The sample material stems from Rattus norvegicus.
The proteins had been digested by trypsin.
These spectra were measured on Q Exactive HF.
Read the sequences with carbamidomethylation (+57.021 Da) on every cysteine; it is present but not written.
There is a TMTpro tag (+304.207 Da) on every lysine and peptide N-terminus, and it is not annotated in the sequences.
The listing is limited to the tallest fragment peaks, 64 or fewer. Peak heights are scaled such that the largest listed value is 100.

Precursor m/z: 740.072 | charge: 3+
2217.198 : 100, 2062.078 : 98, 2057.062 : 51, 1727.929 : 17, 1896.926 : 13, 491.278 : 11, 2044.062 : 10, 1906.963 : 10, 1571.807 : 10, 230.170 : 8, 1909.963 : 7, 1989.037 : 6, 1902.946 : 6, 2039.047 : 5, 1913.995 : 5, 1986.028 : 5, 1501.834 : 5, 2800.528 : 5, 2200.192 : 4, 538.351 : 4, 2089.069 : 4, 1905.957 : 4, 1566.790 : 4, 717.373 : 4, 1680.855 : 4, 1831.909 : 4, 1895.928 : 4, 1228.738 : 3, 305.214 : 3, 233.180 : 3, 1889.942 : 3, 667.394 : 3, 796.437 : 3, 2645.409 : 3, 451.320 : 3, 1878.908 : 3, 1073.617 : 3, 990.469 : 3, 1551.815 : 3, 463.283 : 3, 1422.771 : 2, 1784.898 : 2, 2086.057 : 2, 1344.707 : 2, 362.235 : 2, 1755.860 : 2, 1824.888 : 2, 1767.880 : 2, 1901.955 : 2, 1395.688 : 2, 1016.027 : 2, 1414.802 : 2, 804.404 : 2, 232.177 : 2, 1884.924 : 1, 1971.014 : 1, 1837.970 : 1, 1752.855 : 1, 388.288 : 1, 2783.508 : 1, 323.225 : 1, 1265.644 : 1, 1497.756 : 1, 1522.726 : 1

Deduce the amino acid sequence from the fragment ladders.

For the precursor at m/z 740.072 in charge state 3+, the neutral mass is 2217.194 Da.

y series (read from the C-terminus; start 19.018, water plus a proton):
y1 451.320: +432.302 = K(+304.21)
y2 538.351: +87.031 = S
y3 667.394: +129.043 = E
y4 796.437: +129.043 = E
y5 1228.738: +432.301 = K(+304.21)
y? 1414.802: +186.064 = possibly W, or A + D, or E + G
y? 1501.834: +87.032 = S
y? 1727.929: +226.095 = possibly E + P
Between the last y ion and the whole peptide (MH+): 490.27 = possibly W, or A + D, or E + G, after taking off the terminal +304.21

The b-ion series, read from the N-terminus, with a start of 1.007 (one proton):
b1 362.235: +361.228 = G with the terminal +304.21
b2 491.278: +129.043 = E
b4 717.373: +226.095 = possibly E + P
b5 804.404: +87.031 = S
b? 990.469: +186.065 = possibly W, or A + D, or E + G
b? 1422.771: +432.302 = K(+304.21)
b? 1551.815: +129.044 = E
b? 1680.855: +129.040 = E
b? 1767.880: +87.025 = S
Taking water and the last b ion from MH+ leaves 432.31 = K(+304.21)

Partial sequence: GE[226.095 Da]S[186.065 Da]KEESK.

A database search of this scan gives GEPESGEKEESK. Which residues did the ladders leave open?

PE weighs 226.095, for the gap of 226.095.
GE weighs 186.064, for the gap of 186.065.
Peptide mass: 2217.195 Da (calculated).

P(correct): 99%
Ion assignments:
* 305.214 = intact tag
* 362.235 = b1
* 451.320 = y1
* 463.283 = a2
* 491.278 = b2
* 538.351 = y2
* 667.394 = y3
* 717.373 = b4
* 796.437 = y4
* 804.404 = b5
* 990.469 = b7
* 1228.738 = y5
* 1414.802 = y7
* 1422.771 = b8
* 1501.834 = y8
* 1551.815 = b9
* 1680.855 = b10
* 1727.929 = y10
* 1767.880 = b11